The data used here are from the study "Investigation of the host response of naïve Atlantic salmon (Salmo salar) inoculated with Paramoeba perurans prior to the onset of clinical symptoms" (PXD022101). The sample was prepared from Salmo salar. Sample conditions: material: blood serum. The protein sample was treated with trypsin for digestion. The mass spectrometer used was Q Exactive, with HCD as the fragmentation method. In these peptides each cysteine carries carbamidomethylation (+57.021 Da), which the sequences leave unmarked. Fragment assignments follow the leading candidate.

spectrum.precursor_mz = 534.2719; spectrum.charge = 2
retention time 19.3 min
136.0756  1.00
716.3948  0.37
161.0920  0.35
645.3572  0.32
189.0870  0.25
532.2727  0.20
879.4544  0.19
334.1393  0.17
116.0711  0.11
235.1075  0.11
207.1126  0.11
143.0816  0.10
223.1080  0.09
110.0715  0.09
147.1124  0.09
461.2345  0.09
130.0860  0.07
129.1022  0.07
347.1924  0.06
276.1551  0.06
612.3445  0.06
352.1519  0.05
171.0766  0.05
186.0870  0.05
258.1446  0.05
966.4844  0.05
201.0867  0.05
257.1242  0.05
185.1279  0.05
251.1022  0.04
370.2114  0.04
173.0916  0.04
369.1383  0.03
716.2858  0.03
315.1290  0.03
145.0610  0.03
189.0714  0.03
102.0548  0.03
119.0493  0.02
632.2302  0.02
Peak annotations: 102.0548 -> immonium E; 129.1022 -> y1-H2O; 130.0860 -> y1-NH3; 136.0756 -> immonium Y; 147.1124 -> y1; 161.0920 -> a2; 171.0766 -> b2-H2O; 173.0916 -> internal-AE-CO; 185.1279 -> internal-AL; 186.0870 -> internal-AN; 189.0870 -> b2; 201.0867 -> internal-AE; 207.1126 -> internal-YA-CO; 223.1080 -> internal-SY-CO; 235.1075 -> internal-YA; 251.1022 -> internal-SY; 257.1242 -> internal-ANA; 258.1446 -> y2-H2O; 276.1551 -> y2; 315.1290 -> internal-NAE; 334.1393 -> b3-H2O; 347.1924 -> y3; 352.1519 -> b3; 370.2114 -> internal-ALAN; 461.2345 -> y4; 532.2727 -> y5; 645.3572 -> y6; 716.3948 -> y7; 879.4544 -> y8; 966.4844 -> y9
Putative peptide: TSYALANAEK (confidence 99%)
Calculated monoisotopic mass: 1066.5295 Da | Precursor mass error: -0.2 ppm | Cleavages seen: 9 of 9 | Peptide ends: one end was not made by the enzyme | Residues the ladder does not order: none